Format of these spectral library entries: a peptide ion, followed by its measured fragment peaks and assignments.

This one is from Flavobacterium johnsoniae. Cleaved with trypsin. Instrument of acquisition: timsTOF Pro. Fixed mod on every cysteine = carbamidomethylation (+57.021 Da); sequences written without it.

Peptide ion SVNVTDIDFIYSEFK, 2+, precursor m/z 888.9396
262.143|7
294.182|11 "y2"
301.150|27 "b3"
302.149|7
304.933|9
340.145|9
342.108|9
345.166|8
357.175|10
372.223|19 "a4"
375.201|38
385.159|9
400.218|34 "b4"
402.078|14
402.243|11
410.241|12
430.192|11 "int. NVTD"
432.221|10
445.202|16
473.309|12
483.177|20
500.177|46
501.255|8
510.257|56 "y4"
514.315|10
542.223|12
577.261|9
581.247|12
582.328|9
586.290|11
598.286|24 "b6-H2O"
601.256|13
606.348|25
608.277|14
613.275|20
644.849|11
648.836|15
658.308|13
672.272|11
673.316|21 "y5"
675.322|10
677.376|38
691.336|21
696.355|73
708.368|13
712.370|23
724.313|17
729.357|9
741.329|18
745.845|11
757.340|7
764.323|8
771.418|24
779.448|13
783.968|26
786.397|10 "y6"
788.359|8
790.459|7
796.887|15
805.373|24
831.417|9
836.914|13 "y14-NH3++"
839.412|14
841.428|10
843.404|12
851.415|13
861.542|27
874.364|10
877.392|9
880.429|73 "prec-NH3++"
890.975|33
933.479|17 "y7"
955.396|10
975.390|10
977.542|44
978.529|42
979.532|43
1017.489|14
1043.386|14
1048.499|76 "y8"
1063.543|13
1075.602|22
1103.542|23
1105.602|34
1157.565|10
1161.571|13 "y9"
1162.574|15 "y9 isotope"
1175.442|15
1262.609|11
1276.618|20 "y10"
1290.751|10
1333.712|12
1377.652|16 "y11"
1530.680|11
1571.765|12
1690.852|35
1705.856|100
1717.870|57
1762.861|30
1777.765|18
Confidence in the match: 0.99